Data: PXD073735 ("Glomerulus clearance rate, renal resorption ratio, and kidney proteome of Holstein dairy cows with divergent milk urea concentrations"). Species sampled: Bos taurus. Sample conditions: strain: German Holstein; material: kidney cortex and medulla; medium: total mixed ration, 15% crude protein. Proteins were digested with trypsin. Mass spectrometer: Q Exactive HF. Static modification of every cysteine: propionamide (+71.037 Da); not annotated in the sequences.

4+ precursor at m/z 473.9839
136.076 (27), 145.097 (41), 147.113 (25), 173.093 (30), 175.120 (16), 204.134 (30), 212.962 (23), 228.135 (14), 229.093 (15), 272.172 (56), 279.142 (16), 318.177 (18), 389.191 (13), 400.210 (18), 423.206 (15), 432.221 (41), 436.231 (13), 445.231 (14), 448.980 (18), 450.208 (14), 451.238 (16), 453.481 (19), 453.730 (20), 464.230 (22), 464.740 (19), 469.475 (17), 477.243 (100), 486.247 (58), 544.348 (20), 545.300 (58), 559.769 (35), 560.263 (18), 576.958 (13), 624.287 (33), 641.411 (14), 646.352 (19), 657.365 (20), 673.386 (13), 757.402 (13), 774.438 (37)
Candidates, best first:
- ERRDEIATM(ox)ETINNGK (0.99)
Modifications: oxidation on M9
Chemical formula: C75H129N25O30S
Share of listed intensity explained: 57%
Backbone bonds with an ion: 10 of 15
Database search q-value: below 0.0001
Protein match: 4-trimethylaminobutyraldehyde dehydrogenase (ALDH9A1, Q2KJH9)
Organism: Bos taurus
Neutral mass: 1891.906 Da
Annotation: 145.097 [internal AT-CO] | 147.113 [y1] | 173.093 [internal AT] | 204.134 [y2] | 228.135 [internal IN] | 229.093 [internal NN] | 279.142 [b4++] | 318.177 [y3] | 400.210 [b6++] | 432.221 [y4] | 450.208 [b11+++] | 469.475 [parent-H2O++++] | 477.243 [b8-H2O++] | 486.247 [b8++] | 545.300 [y5] | 559.769 [b9++] | 624.287 [b10++] | 646.352 [y6]